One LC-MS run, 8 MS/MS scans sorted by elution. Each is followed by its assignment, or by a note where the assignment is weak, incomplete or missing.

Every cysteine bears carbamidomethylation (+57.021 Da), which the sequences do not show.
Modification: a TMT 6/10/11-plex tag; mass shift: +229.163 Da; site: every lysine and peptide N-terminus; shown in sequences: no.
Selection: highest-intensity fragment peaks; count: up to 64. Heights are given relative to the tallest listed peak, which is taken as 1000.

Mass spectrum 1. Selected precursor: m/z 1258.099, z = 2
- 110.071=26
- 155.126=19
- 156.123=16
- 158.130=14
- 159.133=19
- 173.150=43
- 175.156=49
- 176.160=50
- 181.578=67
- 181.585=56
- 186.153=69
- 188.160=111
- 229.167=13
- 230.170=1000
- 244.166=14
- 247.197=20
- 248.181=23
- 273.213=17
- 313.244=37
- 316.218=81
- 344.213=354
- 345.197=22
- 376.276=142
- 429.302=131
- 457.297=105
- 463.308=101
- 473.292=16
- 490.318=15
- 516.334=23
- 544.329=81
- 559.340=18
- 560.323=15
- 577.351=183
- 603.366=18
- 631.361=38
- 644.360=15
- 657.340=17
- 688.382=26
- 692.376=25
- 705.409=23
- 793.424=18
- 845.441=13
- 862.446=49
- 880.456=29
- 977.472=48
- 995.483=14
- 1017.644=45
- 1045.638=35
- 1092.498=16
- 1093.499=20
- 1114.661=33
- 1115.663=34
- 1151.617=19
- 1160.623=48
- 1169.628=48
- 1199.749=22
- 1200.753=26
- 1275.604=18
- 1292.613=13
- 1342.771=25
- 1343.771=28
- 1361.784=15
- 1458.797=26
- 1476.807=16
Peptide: NISSGKS[Phospho]IDDS[Phospho]TDNSK
Conf.: good
Alternative assignments: -
Ions assigned: [(230.170, "whole tag"), (344.213, "b1"), (577.351, "y3"), (376.276, "y1"), (429.302, "a2"), (457.297, "b2"), (463.308, "y2"), (316.218, "a1"), (544.329, "b3"), (862.446, "y6-H3PO4"), (977.472, "y7-H3PO4"), (1017.644, "a6"), (631.361, "b4"), (1045.638, "b6"), (1115.663, "b7-H3PO4 isotope"), (1114.661, "b7-H3PO4"), (1343.771, "b9-H3PO4 isotope"), (688.382, "b5"), (1342.771, "b9-H3PO4"), (692.376, "y4"), (516.334, "a3"), (1093.499, "y8-H3PO4 isotope"), (559.340, "y3-H2O"), (603.366, "a4"), (793.424, "y5"), (1092.498, "y8-H3PO4"), (560.323, "y3-NH3")]

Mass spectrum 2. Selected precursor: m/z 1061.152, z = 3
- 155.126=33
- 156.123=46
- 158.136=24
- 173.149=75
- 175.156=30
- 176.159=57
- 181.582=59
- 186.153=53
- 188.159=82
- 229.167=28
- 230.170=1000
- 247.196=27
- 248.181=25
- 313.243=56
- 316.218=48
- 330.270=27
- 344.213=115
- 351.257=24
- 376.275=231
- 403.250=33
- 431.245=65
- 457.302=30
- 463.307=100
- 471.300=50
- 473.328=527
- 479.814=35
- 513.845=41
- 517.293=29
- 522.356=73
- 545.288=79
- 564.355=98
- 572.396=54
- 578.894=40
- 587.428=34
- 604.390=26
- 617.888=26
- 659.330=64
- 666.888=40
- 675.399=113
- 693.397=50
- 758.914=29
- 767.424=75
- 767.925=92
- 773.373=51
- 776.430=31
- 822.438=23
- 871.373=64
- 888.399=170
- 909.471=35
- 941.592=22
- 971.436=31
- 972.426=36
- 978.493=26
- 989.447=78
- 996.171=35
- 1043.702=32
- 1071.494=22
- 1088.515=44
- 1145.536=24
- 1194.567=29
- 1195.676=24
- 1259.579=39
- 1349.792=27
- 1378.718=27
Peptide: KRTNIYDS[Phospho]DEESES[Phospho]SEETSK
Conf.: tentative
Alternative assignments: KRTNIYDS[Phospho]DEES[Phospho]ESSEETSK [speculative]; KRTNIYDS[Phospho]DEESESS[Phospho]EETSK [speculative]; KRTNIYDSDEES[Phospho]ES[Phospho]SEETSK [speculative]
Ions assigned for the first candidate: [(230.170, "whole tag"), (376.275, "y1"), (675.399, "b7++"), (463.307, "y2"), (564.355, "y3"), (767.925, "b9-H3PO4++ isotope"), (767.424, "b9-H3PO4++"), (471.300, "b4-NH3++"), (693.397, "y4"), (666.888, "b7-NH3++"), (479.814, "b4++"), (909.471, "y6"), (587.428, "b1"), (1194.567, "y9-H3PO4"), (1349.792, "b7"), (978.493, "y7-H3PO4"), (617.888, "b6++"), (822.438, "y5"), (941.592, "b4-NH3")]

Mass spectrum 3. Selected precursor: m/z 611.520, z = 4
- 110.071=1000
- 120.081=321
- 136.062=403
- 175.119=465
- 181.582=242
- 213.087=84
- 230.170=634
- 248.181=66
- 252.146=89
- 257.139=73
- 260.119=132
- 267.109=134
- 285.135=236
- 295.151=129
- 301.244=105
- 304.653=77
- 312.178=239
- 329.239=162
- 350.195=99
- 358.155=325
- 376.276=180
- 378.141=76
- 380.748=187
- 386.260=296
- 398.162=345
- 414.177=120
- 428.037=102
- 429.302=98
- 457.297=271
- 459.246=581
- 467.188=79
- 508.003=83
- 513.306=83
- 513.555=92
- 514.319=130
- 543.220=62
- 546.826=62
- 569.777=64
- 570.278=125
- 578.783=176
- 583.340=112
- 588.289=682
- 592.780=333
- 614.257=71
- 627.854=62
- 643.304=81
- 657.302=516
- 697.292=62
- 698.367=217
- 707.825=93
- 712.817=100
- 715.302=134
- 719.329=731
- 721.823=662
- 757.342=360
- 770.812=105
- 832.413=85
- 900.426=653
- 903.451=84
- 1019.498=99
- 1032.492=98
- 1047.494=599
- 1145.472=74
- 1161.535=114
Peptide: VGAGS[Phospho]DSDFHEEAIMEFHR
Conf.: tentative
Alternative assignments: VGAGSDS[Phospho]DFHEEAIMEFHR [tentative]
Ions assigned for the first candidate: [(110.071, "H immonium"), (719.329, "y5"), (588.289, "y4"), (721.823, "b12-H3PO4++"), (900.426, "b8-H3PO4"), (230.170, "whole tag"), (1047.494, "b9-H3PO4"), (459.246, "y3"), (657.302, "b11-H3PO4++"), (175.119, "y1"), (757.342, "b13-H3PO4++"), (592.780, "b10-H3PO4++"), (120.081, "F immonium"), (386.260, "b2"), (457.297, "b3"), (312.178, "y2"), (285.135, "int FH"), (698.367, "b6-H3PO4"), (329.239, "b1"), (267.109, "int HE"), (514.319, "b4"), (295.151, "y2-NH3"), (570.278, "y4-H2O"), (414.177, "int FHE"), (1161.535, "y9"), (583.340, "b5-H3PO4"), (770.812, "b12++"), (301.244, "a1"), (1032.492, "y8"), (429.302, "a3"), (832.413, "y6"), (903.451, "y7"), (467.188, "int HEEA"), (1145.472, "b9"), (257.139, "int FH-CO"), (543.220, "int FHEE")]

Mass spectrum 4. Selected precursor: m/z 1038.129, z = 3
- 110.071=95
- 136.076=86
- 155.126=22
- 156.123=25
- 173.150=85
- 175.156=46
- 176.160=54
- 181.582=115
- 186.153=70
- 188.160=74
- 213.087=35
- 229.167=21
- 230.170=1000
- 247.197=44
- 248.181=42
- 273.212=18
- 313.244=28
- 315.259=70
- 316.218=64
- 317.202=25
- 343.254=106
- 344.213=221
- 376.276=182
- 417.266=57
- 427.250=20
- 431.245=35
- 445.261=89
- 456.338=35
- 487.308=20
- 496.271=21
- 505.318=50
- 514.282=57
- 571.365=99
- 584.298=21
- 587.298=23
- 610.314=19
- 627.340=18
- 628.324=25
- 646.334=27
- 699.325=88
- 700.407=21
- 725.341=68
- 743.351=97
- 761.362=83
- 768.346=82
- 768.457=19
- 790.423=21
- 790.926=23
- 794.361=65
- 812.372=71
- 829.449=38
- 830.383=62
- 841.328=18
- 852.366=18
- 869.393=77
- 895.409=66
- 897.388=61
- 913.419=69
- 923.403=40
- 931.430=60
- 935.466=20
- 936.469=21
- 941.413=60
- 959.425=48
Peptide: LLDEEYNKDENCS[Phospho]S[Phospho]YEEK
Conf.: speculative
Alternative assignments: LLDEEY[Phospho]NKDENCS[Phospho]SYEEK [speculative]; LLDEEY[Phospho]NKDENCSS[Phospho]YEEK [speculative]; LLDEEYNKDENCSS[Phospho]Y[Phospho]EEK [speculative]
Ions assigned for the first candidate: [(230.170, "whole tag"), (376.276, "y1"), (343.254, "b1"), (571.365, "b3"), (136.076, "Y immonium"), (315.259, "a1"), (505.318, "y2"), (829.449, "b5"), (456.338, "b2"), (700.407, "b4"), (487.308, "y2-H2O")]

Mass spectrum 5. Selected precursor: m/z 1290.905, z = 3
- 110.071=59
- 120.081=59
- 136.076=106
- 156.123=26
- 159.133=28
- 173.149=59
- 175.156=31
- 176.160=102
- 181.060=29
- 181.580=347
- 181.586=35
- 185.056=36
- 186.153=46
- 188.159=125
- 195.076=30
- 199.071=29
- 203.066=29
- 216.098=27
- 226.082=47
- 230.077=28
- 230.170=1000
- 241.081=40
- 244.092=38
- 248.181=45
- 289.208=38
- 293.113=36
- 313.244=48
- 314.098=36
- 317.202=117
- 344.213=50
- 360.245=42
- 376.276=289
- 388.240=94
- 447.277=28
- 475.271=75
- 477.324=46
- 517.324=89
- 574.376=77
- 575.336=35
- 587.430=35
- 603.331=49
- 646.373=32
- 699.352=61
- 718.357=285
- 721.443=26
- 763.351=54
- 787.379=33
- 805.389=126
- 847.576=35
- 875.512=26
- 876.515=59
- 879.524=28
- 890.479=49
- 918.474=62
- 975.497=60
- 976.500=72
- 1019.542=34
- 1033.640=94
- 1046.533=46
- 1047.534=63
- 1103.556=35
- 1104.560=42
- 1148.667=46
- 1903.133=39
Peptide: SASQDSLGAGFSDSDS[Phospho]DS[Phospho]EYEVVDGENKK
Conf.: speculative
Alternative assignments: SASQDSLGAGFS[Phospho]DSDSDS[Phospho]EYEVVDGENKK [speculative]; SASQDSLGAGFSDS[Phospho]DSDS[Phospho]EYEVVDGENKK [speculative]; SASQDSLGAGFS[Phospho]DS[Phospho]DSDSEYEVVDGENKK [speculative]
Ions assigned for the first candidate: [(230.170, "whole tag"), (376.276, "y1"), (718.357, "b5"), (805.389, "b6"), (317.202, "b1"), (136.076, "Y immonium"), (1033.640, "y5"), (388.240, "b2"), (517.324, "y5++"), (475.271, "b3"), (976.500, "y13-H3PO4++"), (918.474, "b7"), (975.497, "b8"), (120.081, "F immonium"), (603.331, "b4"), (890.479, "a7"), (1046.533, "b9"), (1148.667, "y6"), (360.245, "a2"), (1104.560, "b10 isotope"), (289.208, "a1"), (575.336, "a4"), (1103.556, "b10"), (847.576, "y3"), (787.379, "b6-H2O"), (447.277, "a3")]

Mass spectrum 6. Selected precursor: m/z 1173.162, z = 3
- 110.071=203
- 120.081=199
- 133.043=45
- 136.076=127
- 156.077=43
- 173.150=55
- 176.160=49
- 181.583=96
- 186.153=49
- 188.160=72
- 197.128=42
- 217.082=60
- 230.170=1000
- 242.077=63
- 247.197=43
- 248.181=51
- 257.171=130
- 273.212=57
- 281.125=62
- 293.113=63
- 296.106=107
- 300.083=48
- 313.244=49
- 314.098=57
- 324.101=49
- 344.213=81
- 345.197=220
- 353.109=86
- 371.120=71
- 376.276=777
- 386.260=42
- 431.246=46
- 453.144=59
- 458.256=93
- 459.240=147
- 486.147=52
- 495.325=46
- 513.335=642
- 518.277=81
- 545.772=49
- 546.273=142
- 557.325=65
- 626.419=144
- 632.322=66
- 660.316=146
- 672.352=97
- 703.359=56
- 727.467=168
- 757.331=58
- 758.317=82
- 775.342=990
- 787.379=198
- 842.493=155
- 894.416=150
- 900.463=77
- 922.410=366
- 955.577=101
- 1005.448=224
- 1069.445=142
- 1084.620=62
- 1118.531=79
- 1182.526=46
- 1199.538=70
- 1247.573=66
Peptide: DNSNDFM[Oxidation]LEGS[Phospho]DEDDTCYELDTLHK
Conf.: tentative
Alternative assignments: DNSNDFM[Oxidation]LEGSDEDDT[Phospho]CYELDTLHK [speculative]; DNSNDFM[Oxidation]LEGSDEDDTCY[Phospho]ELDTLHK [speculative]
Ions assigned for the first candidate: [(230.170, "whole tag"), (775.342, "b5"), (376.276, "y1"), (513.335, "y2"), (922.410, "b6"), (1005.448, "b7-CH4SO"), (345.197, "b1"), (110.071, "H immonium"), (120.081, "F immonium"), (727.467, "y4"), (842.493, "y5"), (894.416, "a6"), (459.240, "b2"), (660.316, "b4"), (626.419, "y3"), (1069.445, "b7"), (546.273, "b3"), (257.171, "y2++"), (136.076, "Y immonium"), (296.106, "int CY-CO"), (955.577, "y6"), (758.317, "b5-NH3"), (518.277, "a3"), (1118.531, "b8-CH4SO"), (632.322, "a4"), (1247.573, "b9-CH4SO"), (293.113, "int YE"), (1084.620, "y7"), (217.082, "int DT"), (453.144, "int CYE"), (757.331, "b5-H2O"), (324.101, "int CY"), (1182.526, "b8"), (431.246, "a2"), (495.325, "y2-H2O"), (133.043, "C(cam) immonium")]

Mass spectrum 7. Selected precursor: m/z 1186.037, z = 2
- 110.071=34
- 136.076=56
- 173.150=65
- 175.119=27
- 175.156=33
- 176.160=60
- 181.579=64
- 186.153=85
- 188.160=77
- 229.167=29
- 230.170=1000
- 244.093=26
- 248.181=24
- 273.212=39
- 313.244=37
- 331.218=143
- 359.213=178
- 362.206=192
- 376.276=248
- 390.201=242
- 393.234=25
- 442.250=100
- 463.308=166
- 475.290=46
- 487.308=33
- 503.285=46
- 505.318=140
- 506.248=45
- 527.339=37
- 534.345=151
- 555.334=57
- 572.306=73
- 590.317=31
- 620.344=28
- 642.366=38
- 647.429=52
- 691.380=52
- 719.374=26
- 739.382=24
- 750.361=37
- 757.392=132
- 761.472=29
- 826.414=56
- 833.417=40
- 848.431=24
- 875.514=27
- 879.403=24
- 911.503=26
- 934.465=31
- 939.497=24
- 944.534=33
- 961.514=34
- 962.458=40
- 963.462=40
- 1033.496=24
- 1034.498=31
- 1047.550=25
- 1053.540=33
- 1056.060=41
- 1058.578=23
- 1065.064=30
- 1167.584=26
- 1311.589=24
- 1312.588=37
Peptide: EM[Oxidation]LS[Phospho]DSLNNS[Phospho]NNIASK
Conf.: fair
Alternative assignments: EM[Oxidation]LSDS[Phospho]LNNS[Phospho]NNIASK [speculative]
Ions assigned for the first candidate: [(230.170, "whole tag"), (376.276, "y1"), (359.213, "b1"), (463.308, "y2"), (534.345, "y3"), (331.218, "a1"), (442.250, "b2-CH4SO"), (555.334, "b3-CH4SO"), (647.429, "y4"), (506.248, "b2"), (944.534, "y7-H3PO4"), (761.472, "y5"), (875.514, "y6"), (1058.578, "y8-H3PO4")]

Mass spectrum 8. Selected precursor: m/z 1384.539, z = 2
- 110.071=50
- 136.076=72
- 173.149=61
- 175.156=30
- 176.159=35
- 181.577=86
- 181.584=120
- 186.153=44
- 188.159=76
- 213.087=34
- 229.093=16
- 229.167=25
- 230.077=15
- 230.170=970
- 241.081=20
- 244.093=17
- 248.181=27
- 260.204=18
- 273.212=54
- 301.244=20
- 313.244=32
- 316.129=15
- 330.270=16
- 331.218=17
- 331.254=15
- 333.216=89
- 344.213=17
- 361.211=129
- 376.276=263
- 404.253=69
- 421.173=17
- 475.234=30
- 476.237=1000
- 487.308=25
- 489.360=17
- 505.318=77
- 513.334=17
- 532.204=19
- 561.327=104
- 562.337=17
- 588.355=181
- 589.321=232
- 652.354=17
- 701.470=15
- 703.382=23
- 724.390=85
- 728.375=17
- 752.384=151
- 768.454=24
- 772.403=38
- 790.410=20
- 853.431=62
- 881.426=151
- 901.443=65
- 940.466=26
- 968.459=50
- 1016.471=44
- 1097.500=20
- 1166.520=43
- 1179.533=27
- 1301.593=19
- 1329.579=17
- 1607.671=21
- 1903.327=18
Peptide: MDIYESES[Phospho]YYDES[Phospho]DM[Oxidation]EK
Conf.: good
Alternative assignments: -
Ions assigned: [(476.237, "b2"), (230.170, "whole tag"), (376.276, "y1"), (589.321, "b3"), (588.355, "y3-CH4SO"), (752.384, "b4"), (881.426, "b5"), (361.211, "b1"), (561.327, "a3"), (333.216, "a1"), (724.390, "a4"), (505.318, "y2"), (136.076, "Y immonium"), (853.431, "a5"), (968.459, "b6"), (1166.520, "b8-H3PO4"), (940.466, "a6"), (487.308, "y2-H2O"), (703.382, "y4-CH4SO"), (1607.671, "b11-H3PO4"), (1097.500, "b7"), (1329.579, "b9-H3PO4"), (652.354, "y3")]

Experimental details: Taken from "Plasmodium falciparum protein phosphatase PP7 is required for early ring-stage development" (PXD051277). Origin (species): Plasmodium falciparum 3D7. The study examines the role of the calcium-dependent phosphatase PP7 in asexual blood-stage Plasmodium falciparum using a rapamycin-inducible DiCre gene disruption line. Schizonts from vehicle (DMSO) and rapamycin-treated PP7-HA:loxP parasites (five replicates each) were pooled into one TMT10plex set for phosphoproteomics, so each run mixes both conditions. Conditions of this sample: strain: 3D7 DiCre PP7-HA:loxP; material: schizonts (saponin-lysed parasite pellet); medium: RPMI 1640 with Albumax II in human erythrocytes; extract: SMOAC phosphopeptide enrichment, basic reversed-phase fractionation; tmt channels: vehicle (DMSO) vs rapamycin-induced PP7 disruption, 5 each; fraction: fraction 4. Proteins were cut into peptides with trypsin. Mass spectrometer Orbitrap Eclipse, fragmentation HCD.